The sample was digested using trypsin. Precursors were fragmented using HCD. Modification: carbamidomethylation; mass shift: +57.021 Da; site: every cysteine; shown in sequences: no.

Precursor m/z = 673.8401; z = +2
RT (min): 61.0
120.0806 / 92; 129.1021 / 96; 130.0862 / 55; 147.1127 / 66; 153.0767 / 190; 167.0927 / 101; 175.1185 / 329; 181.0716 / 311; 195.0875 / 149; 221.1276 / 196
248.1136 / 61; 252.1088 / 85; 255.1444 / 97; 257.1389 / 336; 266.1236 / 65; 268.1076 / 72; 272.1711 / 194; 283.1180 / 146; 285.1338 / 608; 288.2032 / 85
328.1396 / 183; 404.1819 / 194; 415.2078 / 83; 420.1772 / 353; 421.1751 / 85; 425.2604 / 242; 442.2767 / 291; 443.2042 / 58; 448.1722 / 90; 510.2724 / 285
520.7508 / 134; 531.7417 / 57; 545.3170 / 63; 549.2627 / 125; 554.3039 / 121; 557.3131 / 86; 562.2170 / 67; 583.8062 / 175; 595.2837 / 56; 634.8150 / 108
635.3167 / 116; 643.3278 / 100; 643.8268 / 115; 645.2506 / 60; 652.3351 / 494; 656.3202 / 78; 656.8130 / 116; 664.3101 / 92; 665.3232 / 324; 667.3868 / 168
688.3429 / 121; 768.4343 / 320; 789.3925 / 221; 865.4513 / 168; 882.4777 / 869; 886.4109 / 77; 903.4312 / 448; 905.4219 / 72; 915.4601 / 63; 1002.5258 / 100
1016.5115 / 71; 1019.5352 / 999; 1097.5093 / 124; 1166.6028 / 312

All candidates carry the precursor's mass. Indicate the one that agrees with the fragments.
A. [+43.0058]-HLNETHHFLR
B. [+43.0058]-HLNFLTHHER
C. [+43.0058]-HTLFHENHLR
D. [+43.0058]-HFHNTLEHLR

The peptide is [+43.0058]-HFHNTLEHLR (D).

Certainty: 0.90
Peak identities: 120.0806 = immonium F, 153.0767 = a(1), 175.1185 = y(1), 181.0716 = b(1), 252.1088 = int. HN, 257.1389 = int. FH-CO, 285.1338 = int. FH, 288.2032 = y(2), 328.1396 = b(2), 425.2604 = y(3), 510.2724 = y(8)++, 554.3039 = y(4), 562.2170 = b(4)-NH3, 583.8062 = y(9)++, 665.3232 = p-NH3++, 667.3868 = y(5), 768.4343 = y(6), 865.4513 = y(7)-NH3, 882.4777 = y(7), 1019.5352 = y(8), 1166.6028 = y(9)
Further peaks fit a co-eluting peptide: TFGHNTMDAVPR [z=2] - 272.1711 = y(2), 442.2767 = y(4), 443.2042 = b(4), 688.3429 = y(6), 789.3925 = y(7), 903.4312 = y(8), 1097.5093 = y(10)